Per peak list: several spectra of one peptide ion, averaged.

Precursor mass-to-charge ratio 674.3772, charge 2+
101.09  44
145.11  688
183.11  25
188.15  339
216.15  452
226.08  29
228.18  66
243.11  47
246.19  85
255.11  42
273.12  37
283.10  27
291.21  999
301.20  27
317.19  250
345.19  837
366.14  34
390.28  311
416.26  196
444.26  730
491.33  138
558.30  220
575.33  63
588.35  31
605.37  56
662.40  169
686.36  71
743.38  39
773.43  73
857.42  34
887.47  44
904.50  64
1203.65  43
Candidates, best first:
* (+144.10)-AEVNQGNTVK(+144.10)	0.99
Modifications: an iTRAQ 4-plex tag on the N-terminus and an iTRAQ 4-plex tag on K10
Elemental formula: C51[13C]6H98N16[15N]2O19
Calculated mass: 1346.7398 Da
Share of listed intensity explained: 93%
Protein: Large ribosomal subunit protein uL22c (rpl22, P56795)
Protein positions: 84-93
Protein's organism: Arabidopsis thaliana
Order not fixed by the main ion series: none
Fragment ions: intact tag = 145.11, a(1) = 188.15, b(1) = 216.15, internal NQ = 243.11, internal GNT-H2O = 255.11, internal GNT = 273.12, y(1) = 291.21, a(2) = 317.19, b(2) = 345.19, y(2) = 390.28, a(3) = 416.26, b(3) = 444.26, y(3) = 491.33, b(4) = 558.30, y(4)-NH3 = 588.35, y(4) = 605.37, y(5) = 662.40, b(5) = 686.36, b(6) = 743.38, y(6)-NH3 = 773.43, b(7) = 857.42, y(7)-NH3 = 887.47, y(7) = 904.50

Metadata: The sample analysed here came from Arabidopsis thaliana. Tandem mass spectra were obtained by HCD.